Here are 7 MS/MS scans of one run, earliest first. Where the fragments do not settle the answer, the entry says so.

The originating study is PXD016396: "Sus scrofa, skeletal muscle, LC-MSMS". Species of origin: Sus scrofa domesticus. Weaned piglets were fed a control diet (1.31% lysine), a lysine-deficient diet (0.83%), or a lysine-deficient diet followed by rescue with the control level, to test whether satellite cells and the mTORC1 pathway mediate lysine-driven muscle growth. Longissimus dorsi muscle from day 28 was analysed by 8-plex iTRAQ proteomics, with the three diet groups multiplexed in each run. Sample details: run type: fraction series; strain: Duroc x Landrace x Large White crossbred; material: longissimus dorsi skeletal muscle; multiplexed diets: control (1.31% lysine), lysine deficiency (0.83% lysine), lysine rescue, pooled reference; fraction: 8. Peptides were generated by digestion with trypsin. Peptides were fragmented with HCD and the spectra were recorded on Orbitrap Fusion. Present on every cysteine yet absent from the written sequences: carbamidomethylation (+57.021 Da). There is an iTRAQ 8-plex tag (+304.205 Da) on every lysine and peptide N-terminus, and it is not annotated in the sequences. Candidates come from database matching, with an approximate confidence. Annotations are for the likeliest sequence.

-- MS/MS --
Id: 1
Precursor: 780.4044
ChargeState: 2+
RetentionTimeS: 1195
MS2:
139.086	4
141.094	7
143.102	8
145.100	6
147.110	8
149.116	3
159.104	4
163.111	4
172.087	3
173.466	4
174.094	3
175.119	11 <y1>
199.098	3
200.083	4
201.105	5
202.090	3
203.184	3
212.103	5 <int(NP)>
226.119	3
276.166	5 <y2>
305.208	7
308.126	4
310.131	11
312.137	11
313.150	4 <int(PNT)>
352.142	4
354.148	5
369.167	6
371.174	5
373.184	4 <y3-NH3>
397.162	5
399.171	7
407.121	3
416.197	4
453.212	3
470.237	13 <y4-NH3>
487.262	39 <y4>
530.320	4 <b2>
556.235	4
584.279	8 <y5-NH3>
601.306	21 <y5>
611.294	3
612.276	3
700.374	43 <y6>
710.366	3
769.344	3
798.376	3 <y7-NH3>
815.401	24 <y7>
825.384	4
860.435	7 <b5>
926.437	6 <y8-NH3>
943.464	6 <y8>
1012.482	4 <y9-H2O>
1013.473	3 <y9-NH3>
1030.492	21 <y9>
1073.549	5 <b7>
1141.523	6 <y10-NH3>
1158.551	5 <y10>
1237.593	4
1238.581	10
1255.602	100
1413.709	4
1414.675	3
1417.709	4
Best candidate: PQSQDVNPNTR 99%
Theoretical neutral mass: 1558.8006 Da
Explained intensity: 46%
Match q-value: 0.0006
Order not shown by the fragments: P8-N9

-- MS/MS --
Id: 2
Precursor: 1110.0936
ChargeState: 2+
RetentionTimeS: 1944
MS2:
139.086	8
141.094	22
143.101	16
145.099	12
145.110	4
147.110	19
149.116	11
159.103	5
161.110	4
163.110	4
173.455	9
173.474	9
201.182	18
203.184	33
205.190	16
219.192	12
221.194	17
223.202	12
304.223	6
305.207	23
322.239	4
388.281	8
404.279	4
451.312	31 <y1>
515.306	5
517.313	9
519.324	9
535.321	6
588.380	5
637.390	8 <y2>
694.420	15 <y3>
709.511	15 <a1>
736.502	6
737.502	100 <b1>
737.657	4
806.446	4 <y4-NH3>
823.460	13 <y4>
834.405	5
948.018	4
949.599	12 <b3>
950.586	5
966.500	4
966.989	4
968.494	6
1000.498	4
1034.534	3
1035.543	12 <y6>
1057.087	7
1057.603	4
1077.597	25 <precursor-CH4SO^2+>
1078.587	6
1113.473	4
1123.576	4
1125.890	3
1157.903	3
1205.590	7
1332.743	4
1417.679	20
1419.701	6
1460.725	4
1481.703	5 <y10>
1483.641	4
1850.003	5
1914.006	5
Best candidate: KPDM[Oxidation]SPDEGWK as its M+1 isotope 98%
Theoretical neutral mass: 2217.1868 Da
Explained intensity: 35%
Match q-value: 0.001
Order not shown by the fragments: P2-D3, M4-S5, P6-D7

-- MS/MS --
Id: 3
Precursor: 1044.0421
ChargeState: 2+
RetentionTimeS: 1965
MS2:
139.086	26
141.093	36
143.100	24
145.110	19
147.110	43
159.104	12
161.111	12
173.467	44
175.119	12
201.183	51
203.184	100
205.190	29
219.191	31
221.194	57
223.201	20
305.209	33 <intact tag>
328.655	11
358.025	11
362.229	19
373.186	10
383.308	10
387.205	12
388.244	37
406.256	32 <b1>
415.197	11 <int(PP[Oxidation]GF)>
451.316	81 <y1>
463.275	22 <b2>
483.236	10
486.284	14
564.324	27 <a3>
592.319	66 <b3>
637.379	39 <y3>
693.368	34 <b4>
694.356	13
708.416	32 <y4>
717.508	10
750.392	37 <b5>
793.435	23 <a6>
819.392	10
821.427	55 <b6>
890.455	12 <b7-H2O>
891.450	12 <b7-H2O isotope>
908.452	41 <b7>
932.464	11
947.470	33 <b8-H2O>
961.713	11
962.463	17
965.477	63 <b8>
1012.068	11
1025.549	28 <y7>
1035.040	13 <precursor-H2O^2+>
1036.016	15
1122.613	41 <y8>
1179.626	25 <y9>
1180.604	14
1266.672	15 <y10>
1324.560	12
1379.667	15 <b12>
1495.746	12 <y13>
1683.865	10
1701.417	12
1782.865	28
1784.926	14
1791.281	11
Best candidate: TGETGASGPP[Oxidation]GFAGEK 70%

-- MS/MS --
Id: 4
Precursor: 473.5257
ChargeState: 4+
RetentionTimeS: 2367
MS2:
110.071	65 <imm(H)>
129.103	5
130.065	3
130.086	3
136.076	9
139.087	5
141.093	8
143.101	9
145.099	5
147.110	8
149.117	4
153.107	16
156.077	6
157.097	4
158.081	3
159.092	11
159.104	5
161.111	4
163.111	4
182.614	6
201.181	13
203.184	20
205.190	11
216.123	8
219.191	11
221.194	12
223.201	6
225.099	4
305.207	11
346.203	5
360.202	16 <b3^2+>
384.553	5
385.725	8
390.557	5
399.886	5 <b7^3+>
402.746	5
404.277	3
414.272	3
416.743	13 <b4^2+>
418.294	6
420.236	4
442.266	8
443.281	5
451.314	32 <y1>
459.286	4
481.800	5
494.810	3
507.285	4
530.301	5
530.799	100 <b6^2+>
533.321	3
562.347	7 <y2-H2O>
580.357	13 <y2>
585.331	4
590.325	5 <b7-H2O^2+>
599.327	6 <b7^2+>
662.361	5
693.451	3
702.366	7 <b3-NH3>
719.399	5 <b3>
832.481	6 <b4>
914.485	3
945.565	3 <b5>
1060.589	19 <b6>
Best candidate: REELLDHLEK as its M+1 isotope 99%
Theoretical neutral mass: 1889.0832 Da
Explained intensity: 50%
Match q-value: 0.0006
Order not shown by the fragments: R1-E3

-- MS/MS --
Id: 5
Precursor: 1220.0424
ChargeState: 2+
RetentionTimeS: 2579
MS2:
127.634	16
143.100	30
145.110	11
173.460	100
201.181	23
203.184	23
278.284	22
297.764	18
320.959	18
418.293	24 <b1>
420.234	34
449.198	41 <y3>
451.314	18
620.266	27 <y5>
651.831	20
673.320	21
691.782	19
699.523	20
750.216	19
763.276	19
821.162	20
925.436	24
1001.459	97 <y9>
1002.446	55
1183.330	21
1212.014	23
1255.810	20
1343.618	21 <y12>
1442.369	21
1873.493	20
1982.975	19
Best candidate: LCQCNDNIDPNAVGNCNR as its M+1 isotope 75%; LCQCN[Deamidated]DNIDPNAVGNCNR 5%
The 1 Da shift has two readings: isotope or deamidation.

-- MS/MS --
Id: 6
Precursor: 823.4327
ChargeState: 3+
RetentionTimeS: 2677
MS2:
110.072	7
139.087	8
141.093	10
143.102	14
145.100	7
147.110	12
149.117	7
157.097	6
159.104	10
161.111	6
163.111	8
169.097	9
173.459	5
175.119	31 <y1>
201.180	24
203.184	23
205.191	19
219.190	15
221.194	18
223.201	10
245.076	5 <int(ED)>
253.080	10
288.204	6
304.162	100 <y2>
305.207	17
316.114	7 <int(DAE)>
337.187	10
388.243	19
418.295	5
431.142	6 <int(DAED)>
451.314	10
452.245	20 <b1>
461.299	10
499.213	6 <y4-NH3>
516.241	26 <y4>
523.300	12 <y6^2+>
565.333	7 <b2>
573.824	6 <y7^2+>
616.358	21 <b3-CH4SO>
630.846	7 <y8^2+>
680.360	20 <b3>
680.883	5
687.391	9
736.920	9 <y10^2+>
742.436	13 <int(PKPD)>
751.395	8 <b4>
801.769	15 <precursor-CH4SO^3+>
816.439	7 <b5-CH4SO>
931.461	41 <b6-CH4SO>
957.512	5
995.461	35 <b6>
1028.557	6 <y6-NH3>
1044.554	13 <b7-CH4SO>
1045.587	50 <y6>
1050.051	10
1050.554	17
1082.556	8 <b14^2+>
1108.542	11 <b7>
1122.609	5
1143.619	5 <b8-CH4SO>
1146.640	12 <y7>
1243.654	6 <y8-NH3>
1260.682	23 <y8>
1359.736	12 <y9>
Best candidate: M[Oxidation]LDAEDIVNTPKPDER as its M+1 isotope 99%
Theoretical neutral mass: 2466.2886 Da
Explained intensity: 61%
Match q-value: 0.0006
Order not shown by the fragments: E5-D6, P11-K12, P13-D14

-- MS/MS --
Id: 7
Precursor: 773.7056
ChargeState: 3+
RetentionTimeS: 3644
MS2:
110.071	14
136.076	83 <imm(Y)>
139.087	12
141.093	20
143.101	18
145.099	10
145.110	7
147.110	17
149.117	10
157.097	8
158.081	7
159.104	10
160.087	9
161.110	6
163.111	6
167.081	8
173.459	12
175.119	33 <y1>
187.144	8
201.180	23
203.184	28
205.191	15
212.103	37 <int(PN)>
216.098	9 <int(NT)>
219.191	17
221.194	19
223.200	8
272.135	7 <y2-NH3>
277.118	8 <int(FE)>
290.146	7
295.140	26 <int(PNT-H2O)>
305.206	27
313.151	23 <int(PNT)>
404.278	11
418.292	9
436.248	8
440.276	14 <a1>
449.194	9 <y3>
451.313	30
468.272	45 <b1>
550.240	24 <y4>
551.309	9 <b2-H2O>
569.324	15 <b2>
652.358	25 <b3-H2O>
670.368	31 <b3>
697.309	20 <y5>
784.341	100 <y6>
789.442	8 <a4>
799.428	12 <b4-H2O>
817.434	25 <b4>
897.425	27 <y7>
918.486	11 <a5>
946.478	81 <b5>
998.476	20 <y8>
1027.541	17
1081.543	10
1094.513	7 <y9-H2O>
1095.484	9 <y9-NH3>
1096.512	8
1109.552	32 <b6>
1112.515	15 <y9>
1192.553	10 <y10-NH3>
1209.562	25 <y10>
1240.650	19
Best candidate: YTTFEYPNTISFTCNR as its M+1 isotope 99%
Theoretical neutral mass: 2317.0992 Da
Explained intensity: 65%
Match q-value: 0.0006
Order not shown by the fragments: C14-N15